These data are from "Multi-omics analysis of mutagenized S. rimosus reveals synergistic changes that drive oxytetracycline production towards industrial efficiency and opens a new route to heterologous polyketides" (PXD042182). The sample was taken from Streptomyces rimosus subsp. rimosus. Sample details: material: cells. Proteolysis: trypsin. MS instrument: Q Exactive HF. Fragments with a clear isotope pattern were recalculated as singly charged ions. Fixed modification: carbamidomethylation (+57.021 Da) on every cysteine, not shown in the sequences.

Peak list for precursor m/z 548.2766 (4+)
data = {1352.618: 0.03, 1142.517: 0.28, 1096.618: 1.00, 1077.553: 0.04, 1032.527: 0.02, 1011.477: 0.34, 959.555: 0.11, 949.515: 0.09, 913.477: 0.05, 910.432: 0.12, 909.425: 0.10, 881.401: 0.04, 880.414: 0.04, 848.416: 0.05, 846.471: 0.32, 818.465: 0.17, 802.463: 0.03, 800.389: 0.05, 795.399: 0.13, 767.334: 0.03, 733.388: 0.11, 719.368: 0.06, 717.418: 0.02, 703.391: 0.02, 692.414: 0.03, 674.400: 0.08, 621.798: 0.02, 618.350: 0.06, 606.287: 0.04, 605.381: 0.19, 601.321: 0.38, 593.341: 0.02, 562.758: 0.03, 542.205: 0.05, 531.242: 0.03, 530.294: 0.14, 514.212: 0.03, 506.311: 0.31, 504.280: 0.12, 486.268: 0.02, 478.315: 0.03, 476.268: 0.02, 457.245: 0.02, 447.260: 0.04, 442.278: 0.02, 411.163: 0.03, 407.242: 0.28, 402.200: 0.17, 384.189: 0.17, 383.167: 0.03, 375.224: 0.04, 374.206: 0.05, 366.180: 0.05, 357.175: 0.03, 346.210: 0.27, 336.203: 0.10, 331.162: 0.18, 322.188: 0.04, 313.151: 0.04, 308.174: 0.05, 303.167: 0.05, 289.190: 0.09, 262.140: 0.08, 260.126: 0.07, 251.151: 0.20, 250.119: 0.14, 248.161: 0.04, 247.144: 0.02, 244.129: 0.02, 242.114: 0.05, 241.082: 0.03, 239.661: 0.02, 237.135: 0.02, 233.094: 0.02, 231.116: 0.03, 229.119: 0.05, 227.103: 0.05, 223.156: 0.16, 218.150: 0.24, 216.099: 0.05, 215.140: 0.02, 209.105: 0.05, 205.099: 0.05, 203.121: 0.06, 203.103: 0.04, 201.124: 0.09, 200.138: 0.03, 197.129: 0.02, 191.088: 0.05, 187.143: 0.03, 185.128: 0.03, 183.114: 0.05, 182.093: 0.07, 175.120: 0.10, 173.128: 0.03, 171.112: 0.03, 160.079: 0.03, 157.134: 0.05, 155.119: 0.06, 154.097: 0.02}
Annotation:
| m/z | ion |
|---|---|
| 262.140 | y_2 |
| 375.224 | y_3 |
| 601.321 | y_5 |
| 795.399 | y_7 |
| 910.432 | y_8 |
| 1011.477 | y_9 |
| 1142.517 | y_10 |
| 336.203 | b_3 |
| 407.242 | b_4 |
| 506.311 | b_5 |
| 605.381 | b_6 |
| 692.414 | b_7 |
| 949.515 | b_9 |
| 244.129 | y_2-H2O |
| 562.758 | y_10-H2O++ |
| 1352.618 | y_12-H2O |
| 674.400 | b_7-H2O |
| 802.463 | b_8-H2O |
| 478.315 | a_5 |
| 308.174 | internal VHA |
| 357.175 | internal QEV |
| 411.163 | internal TDGH |
Peptide call: VVHAVVSQEVMTDGHPEIDK
Conf.: 99%
PTMs: none; Calculated monoisotopic mass: 2189.0787 Da; Matched intensity: 30%; Cleavages seen: 13 of 19; Protein match: Flavin reductase like domain protein (SRIMR7_36405, A0ABY3ZCY3); Location: 150-169; Stretches of unproven order: V1-H3, Q8-E9, G14-H15, P16-E17, D19-K20